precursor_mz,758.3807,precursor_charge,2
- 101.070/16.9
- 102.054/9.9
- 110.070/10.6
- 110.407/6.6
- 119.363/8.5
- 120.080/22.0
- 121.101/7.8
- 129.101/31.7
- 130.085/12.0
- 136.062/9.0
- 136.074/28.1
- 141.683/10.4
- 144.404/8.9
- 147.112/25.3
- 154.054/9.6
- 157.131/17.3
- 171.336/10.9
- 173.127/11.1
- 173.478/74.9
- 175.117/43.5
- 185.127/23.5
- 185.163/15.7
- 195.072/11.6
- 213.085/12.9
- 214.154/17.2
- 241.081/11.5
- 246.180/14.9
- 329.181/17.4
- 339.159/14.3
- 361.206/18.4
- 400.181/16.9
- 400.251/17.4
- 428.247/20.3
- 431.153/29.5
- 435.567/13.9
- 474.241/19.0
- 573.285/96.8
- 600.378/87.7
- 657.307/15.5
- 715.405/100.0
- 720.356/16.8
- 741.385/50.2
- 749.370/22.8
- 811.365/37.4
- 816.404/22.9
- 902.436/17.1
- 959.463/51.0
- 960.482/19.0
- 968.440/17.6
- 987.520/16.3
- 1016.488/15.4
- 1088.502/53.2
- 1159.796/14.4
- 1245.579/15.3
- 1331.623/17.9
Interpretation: LASGVEGSEIPDDVK
Match confidence: very high
Formula: C64H106N16O26 | Monoisotopic mass: 1514.7464 Da | Precursor error: +0.3 ppm | Explained intensity: 36% | Backbone bonds with an ion: 9 of 14 | Protein's organism: Labeo rohita | Observed mass: 1514.747 Da | Residues whose order the peaks leave open: L1-A2, S3-G4, S8-I10, P11-D12
Assignments:
- 101.070/16.9 [unassigned]
- 102.054/9.9 [immonium E]
- 110.070/10.6 [unassigned]
- 110.407/6.6 [unassigned]
- 119.363/8.5 [unassigned]
- 120.080/22.0 [unassigned]
- 121.101/7.8 [unassigned]
- 129.101/31.7 [y1-H2O]
- 130.085/12.0 [y1-NH3]
- 136.062/9.0 [unassigned]
- 136.074/28.1 [unassigned]
- 141.683/10.4 [unassigned]
- 144.404/8.9 [unassigned]
- 147.112/25.3 [y1]
- 154.054/9.6 [unassigned]
- 157.131/17.3 [a2]
- 171.336/10.9 [unassigned]
- 173.127/11.1 [unassigned]
- 173.478/74.9 [unassigned]
- 175.117/43.5 [unassigned]
- 185.127/23.5 [b2]
- 185.163/15.7 [unassigned]
- 195.072/11.6 [unassigned]
- 213.085/12.9 [unassigned]
- 214.154/17.2 [unassigned]
- 241.081/11.5 [unassigned]
- 246.180/14.9 [y2]
- 329.181/17.4 [b4]
- 339.159/14.3 [unassigned]
- 361.206/18.4 [y3]
- 400.181/16.9 [unassigned]
- 400.251/17.4 [a5]
- 428.247/20.3 [b5]
- 431.153/29.5 [unassigned]
- 435.567/13.9 [unassigned]
- 474.241/19.0 [unassigned]
- 573.285/96.8 [y5]
- 600.378/87.7 [unassigned]
- 657.307/15.5 [y13-H2O++]
- 715.405/100.0 [unassigned]
- 720.356/16.8 [unassigned]
- 741.385/50.2 [unassigned]
- 749.370/22.8 [parent-H2O++]
- 811.365/37.4 [unassigned]
- 816.404/22.9 [unassigned]
- 902.436/17.1 [y8]
- 959.463/51.0 [y9]
- 960.482/19.0 [unassigned]
- 968.440/17.6 [unassigned]
- 987.520/16.3 [unassigned]
- 1016.488/15.4 [unassigned]
- 1088.502/53.2 [y10]
- 1159.796/14.4 [unassigned]
- 1245.579/15.3 [unassigned]
- 1331.623/17.9 [y13]

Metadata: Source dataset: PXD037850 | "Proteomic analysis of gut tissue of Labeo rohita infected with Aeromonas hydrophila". Species: Labeo rohita. Recorded for this sample: material: intestine tissue; treatment: vehicle (PBS injection); time: 48 hours post infection. Digested with trypsin. Spectra from Orbitrap Fusion, fragmentation method HCD.